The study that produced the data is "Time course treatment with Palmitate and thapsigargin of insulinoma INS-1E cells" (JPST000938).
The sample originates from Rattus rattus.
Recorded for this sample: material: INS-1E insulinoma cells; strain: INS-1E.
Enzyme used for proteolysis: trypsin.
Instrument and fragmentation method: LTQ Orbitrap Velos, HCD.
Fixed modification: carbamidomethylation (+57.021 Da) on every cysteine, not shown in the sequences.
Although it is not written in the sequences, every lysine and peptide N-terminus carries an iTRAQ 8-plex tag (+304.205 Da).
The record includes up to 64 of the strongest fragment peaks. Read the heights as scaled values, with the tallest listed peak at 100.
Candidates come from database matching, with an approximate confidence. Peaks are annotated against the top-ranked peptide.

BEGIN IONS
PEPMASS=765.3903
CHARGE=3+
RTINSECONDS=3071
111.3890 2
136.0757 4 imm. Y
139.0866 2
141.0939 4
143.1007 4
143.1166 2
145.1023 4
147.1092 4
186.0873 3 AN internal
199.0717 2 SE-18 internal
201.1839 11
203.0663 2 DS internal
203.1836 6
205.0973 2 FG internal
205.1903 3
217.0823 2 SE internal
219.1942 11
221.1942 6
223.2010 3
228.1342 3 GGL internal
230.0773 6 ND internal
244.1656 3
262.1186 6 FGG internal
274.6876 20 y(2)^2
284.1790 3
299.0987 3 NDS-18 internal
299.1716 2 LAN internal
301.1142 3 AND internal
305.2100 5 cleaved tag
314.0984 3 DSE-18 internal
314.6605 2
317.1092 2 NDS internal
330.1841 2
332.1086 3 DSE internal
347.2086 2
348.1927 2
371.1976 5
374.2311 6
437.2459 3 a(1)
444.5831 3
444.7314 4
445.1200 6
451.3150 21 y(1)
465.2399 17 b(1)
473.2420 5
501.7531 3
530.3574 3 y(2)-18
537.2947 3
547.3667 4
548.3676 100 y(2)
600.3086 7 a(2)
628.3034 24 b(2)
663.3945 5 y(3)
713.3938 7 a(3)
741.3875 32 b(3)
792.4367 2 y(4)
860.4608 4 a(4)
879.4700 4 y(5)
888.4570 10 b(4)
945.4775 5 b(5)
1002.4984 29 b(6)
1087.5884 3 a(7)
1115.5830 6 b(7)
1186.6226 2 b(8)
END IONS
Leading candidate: CYLFGGLANDSEDPK
Confidence in the match: 99%
Next best: nothing close
Formula: C87[13C]14H156N24[15N]2O32S
Calculated mass: 2293.1510 Da
Backbone bonds with an ion: 13 of 14
Protein match: Host cell factor 1 (Hcfc1, D3ZN95)
Protein positions: 149-163
Order taken from the database: N9-D10